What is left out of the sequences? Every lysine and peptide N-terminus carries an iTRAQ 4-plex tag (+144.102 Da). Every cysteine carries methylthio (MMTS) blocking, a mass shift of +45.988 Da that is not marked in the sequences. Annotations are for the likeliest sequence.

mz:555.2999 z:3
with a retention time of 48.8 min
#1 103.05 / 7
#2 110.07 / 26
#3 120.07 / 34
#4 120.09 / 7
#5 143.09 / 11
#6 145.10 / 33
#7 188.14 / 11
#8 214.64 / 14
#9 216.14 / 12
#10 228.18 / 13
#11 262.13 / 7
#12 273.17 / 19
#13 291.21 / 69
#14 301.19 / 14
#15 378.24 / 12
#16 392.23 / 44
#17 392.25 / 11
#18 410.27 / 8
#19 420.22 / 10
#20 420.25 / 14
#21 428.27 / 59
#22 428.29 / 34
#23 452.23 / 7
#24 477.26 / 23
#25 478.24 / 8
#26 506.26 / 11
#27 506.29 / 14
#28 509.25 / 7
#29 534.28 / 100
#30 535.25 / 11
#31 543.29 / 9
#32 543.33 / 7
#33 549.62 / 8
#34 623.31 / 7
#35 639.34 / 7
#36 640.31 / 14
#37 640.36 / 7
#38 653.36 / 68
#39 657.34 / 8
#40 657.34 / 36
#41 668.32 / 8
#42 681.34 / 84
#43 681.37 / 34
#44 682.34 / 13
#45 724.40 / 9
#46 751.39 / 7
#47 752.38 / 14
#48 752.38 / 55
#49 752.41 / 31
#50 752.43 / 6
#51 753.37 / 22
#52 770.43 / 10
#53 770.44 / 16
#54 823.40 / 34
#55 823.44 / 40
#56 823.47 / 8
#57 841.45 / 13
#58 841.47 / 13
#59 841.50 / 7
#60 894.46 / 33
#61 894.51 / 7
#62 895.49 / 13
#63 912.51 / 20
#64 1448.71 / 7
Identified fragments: 214.64: y2++, 273.17: b2+, 291.21: y1+, 392.23: a3+, 410.27: y2-H2O+, 428.27: y2+, 477.26: b4+, 534.28: b5+, 549.62: precursor-NH3+++, 639.34: y4-H2O+, 640.31: y4-NH3+, 657.34: y4+, 681.34: b6+, 752.38: b7+, 752.43: y5-H2O+, 770.43: y5+, 823.44: y6-H2O+, 841.47: y6+, 894.46: b9+, 895.49: y7-NH3+, 912.51: y7+
Candidates, best first:
1. AGFGGFAAALNDHK [0.99]
Share of listed intensity explained: 51%; Bonds covered: 10 of 13; Residues whose order the peaks leave open: A1-G2, F3-G4, N11-D12

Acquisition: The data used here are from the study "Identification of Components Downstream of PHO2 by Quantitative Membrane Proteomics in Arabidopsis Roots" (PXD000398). The analysed material came from Arabidopsis thaliana. The sample: material: root; fraction: SCX fraction 48. For digestion, trypsin was used. Spectrometer: TripleTOF 5600.